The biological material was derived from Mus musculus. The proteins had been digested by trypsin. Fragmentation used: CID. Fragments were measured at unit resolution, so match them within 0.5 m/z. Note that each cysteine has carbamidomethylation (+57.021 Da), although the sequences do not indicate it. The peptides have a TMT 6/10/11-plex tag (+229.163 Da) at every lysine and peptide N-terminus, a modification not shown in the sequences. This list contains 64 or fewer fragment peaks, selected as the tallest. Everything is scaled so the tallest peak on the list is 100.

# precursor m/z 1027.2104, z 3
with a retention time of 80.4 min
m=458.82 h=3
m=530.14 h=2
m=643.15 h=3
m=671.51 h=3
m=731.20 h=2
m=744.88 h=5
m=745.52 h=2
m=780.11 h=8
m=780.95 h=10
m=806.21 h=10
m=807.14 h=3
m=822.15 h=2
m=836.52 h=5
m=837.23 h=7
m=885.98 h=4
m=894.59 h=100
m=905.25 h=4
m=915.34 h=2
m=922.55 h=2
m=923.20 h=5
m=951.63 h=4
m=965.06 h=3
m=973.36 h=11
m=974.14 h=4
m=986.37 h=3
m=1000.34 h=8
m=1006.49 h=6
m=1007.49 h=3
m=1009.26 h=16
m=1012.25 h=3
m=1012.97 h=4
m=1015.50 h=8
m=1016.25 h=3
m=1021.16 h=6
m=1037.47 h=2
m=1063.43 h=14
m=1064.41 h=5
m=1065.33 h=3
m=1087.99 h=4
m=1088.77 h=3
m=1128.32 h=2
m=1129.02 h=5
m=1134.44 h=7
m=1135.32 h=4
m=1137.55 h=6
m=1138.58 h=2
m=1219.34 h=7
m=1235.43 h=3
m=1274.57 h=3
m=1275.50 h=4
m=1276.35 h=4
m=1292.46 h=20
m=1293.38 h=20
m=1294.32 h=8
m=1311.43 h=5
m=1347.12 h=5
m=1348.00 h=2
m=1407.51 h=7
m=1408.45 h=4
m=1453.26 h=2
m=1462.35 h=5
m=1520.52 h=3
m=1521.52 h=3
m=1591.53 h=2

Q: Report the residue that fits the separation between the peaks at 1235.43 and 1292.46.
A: The distance between the peaks is 57.03, which fits the residue mass of glycine (G), 57.02.

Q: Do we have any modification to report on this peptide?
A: No reportable modification.

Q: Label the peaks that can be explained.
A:
530.14	y5
643.15	y6
806.21	y7
905.25	y8
1006.49	y9
1063.43	y10
1134.44	y11
1235.43	y12
1292.46	y13
1407.51	y14
1520.52	y15
1591.53	y16
915.34	b6
894.59	b14^2+
973.36	b16^2+
1009.26	b17^2+
1037.47	b18^2+
1087.99	b19^2+
1137.55	b20^2+
1453.26	b26^2+
807.14	y7 M+1
1007.49	y9 M+1
1064.41	y10 M+1
1135.32	y11 M+1
1408.45	y14 M+1
1521.52	y15 M+1

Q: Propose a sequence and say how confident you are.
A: RFPSPTPTNNFALDGTAGTVYLAAVNR
Estimated confidence: firm